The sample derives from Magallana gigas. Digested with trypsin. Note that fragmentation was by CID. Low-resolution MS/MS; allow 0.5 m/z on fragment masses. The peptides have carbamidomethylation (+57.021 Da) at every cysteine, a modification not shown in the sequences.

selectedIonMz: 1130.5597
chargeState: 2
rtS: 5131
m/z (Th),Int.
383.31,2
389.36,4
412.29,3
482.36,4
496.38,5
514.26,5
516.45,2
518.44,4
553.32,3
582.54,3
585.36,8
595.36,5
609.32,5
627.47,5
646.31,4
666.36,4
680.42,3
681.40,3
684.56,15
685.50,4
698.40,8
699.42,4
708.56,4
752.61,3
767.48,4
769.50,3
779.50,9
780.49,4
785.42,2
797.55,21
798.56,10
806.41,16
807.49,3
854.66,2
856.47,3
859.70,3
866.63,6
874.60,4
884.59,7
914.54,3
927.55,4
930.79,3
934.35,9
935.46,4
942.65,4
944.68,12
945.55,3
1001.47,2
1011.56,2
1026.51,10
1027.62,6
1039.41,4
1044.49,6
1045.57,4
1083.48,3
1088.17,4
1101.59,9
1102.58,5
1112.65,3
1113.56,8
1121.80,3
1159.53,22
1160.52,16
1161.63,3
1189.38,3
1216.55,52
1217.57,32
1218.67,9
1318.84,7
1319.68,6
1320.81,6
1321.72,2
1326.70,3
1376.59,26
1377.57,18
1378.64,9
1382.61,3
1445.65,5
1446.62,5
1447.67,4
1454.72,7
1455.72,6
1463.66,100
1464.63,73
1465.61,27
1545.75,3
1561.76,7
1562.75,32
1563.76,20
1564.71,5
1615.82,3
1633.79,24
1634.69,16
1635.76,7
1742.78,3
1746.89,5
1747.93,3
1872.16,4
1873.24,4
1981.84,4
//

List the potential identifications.
LASEIIAVSCGPQQCQETLR
Confidence in the match: firm
Competing matches: -

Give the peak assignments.
b4-18	383.31
y3	389.36
b5-18	496.38
b5	514.26
y4	518.44
b6	627.47
y5	646.31
b7-18	680.42
b7	698.40
b7 13C	699.42
a8	769.50
b8-18	779.50
b8	797.55
b8 13C	798.56
y6	806.41
y6 13C	807.49
a9	856.47
b9-18	866.63
b9	884.59
y7	934.35
y7 13C	935.46
b10-18	1026.51
b10-18 13C	1027.62
b11-18	1083.48
b11	1101.59
b11 13C	1102.58
y9	1159.53
y9 13C	1160.52
y10	1216.55
y10 13C	1217.57
b13	1326.70
y11	1376.59
y11 13C	1377.57
y12-18	1445.65
b14	1454.72
b14 13C	1455.72
y12	1463.66
y12 13C	1464.63
y13-17	1545.75
y13	1562.75
y13 13C	1563.76
y14-18	1615.82
y14	1633.79
y14 13C	1634.69
b16	1742.78
y15	1746.89
y15 13C	1747.93

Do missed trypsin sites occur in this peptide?
There are none.

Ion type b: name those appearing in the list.
b5, b6, b7, b8, b9, b11, b13, b14 and b16.